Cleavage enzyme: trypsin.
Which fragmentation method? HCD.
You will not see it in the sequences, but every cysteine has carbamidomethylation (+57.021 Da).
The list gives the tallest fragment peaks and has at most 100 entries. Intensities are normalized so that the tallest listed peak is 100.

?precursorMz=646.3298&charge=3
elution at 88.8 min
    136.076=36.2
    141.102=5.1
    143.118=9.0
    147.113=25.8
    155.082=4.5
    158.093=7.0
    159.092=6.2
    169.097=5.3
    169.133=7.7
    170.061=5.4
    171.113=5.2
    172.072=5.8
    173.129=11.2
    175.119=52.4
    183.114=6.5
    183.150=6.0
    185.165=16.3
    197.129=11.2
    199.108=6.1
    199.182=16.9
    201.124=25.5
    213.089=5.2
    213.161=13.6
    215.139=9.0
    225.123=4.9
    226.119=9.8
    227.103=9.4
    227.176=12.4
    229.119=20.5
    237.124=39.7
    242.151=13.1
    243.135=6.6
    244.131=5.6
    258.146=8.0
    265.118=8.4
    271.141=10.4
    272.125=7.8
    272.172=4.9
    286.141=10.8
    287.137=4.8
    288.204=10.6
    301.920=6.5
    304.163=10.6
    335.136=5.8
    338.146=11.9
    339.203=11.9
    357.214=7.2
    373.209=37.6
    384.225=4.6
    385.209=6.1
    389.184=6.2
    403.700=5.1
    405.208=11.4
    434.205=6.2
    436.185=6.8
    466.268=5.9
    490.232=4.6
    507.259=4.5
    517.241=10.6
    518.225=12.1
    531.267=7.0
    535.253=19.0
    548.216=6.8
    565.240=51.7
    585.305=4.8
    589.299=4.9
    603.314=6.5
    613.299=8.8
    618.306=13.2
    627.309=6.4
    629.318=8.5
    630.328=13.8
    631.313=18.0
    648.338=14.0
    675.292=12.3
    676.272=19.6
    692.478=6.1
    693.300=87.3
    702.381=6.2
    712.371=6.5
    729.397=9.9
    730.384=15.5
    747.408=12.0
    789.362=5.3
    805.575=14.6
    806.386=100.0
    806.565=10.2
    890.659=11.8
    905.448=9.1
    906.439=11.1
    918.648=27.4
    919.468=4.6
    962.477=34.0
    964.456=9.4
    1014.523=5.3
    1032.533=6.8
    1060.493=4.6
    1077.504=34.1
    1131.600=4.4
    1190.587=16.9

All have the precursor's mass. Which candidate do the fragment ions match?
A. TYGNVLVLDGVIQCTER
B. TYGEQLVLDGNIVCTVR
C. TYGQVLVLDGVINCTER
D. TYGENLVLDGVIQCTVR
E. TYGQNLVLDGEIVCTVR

A, that is, TYGNVLVLDGVIQCTER.

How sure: very high
Annotated peaks: 136.076 -> immonium Y, 158.093 -> y1-NH3, 172.072 -> int GN, 175.119 -> y1, 185.165 -> int VL-CO, 201.124 -> int LD-CO, 213.161 -> int VL, 229.119 -> int LD, 237.124 -> a2, 242.151 -> int IQ, 265.118 -> b2, 271.141 -> int GNV, 272.125 -> int DGV, 286.141 -> int LDG, 287.137 -> y2-NH3, 304.163 -> y2, 335.136 -> int YGN, 338.146 -> y5-H2O^2+, 384.225 -> int GNVL, 385.209 -> int VLDG, 403.700 -> y6^2+, 405.208 -> y3, 434.205 -> int YGNV, 436.185 -> b4, 507.259 -> a5, 517.241 -> b5-H2O, 518.225 -> b5-NH3, 535.253 -> b5, 548.216 -> y4-NH3, 565.240 -> y4, 630.328 -> b6-H2O, 631.313 -> b6-NH3, 648.338 -> b6, 675.292 -> y5-H2O, 676.272 -> y5-NH3, 693.300 -> y5, 729.397 -> b7-H2O, 730.384 -> b7-NH3, 747.408 -> b7, 789.362 -> y6-NH3, 806.386 -> y6, 905.448 -> y7, 962.477 -> y8, 1014.523 -> b10-H2O, 1032.533 -> b10, 1077.504 -> y9, 1131.600 -> b11, 1190.587 -> y10